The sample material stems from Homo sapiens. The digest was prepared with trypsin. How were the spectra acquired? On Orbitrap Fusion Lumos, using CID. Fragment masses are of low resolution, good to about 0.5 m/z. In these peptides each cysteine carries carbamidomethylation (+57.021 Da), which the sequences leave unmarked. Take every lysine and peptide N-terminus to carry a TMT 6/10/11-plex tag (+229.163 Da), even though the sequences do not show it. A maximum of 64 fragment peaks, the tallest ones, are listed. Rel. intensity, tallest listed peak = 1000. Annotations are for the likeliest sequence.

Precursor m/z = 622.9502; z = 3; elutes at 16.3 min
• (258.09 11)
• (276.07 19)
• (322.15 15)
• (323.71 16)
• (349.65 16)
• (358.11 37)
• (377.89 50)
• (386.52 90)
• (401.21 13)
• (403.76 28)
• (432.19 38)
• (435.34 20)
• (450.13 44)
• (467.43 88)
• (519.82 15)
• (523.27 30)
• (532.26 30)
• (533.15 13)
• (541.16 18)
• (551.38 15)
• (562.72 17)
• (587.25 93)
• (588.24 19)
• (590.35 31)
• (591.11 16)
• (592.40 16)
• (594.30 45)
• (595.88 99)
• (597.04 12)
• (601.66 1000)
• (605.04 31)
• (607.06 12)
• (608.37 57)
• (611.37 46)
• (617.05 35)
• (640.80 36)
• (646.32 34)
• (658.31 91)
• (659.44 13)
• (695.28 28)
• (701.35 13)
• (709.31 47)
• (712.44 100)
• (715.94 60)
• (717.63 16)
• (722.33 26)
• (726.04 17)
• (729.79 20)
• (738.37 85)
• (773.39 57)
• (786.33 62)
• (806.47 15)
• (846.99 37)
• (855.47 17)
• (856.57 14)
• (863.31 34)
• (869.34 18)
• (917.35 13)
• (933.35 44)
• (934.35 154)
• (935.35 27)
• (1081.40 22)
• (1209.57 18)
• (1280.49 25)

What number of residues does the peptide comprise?
The peptide has 14 residues.

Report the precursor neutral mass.
Neutral mass: 1865.829 Da; formula: (m/z − 1.00728) × 3.

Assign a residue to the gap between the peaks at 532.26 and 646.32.
The gap equals 114.06 and corresponds to asparagine (N), which has a residue mass of 114.04.

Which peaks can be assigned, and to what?
934.35 = b7, 587.25 = y4, 658.31 = y5, 467.43 = y7++, 786.33 = y6, 773.39 = b12++, 709.31 = b11++, 611.37 = y10++, 450.13 = y3, 933.35 = y7, 846.99 = b13++, 640.80 = b10++, 617.05 = precursor-H2O+++, 646.32 = b4, 863.31 = b6, 532.26 = b3, 935.35 = b7 isotope, 1280.49 = b10, 1081.40 = b8, 588.24 = y4 isotope, 533.15 = b3 isotope, 659.44 = y5 isotope

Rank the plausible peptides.
GNMNCGAFQAHQM[+15.9949]R
Match confidence: confident, 99%
Could also be: -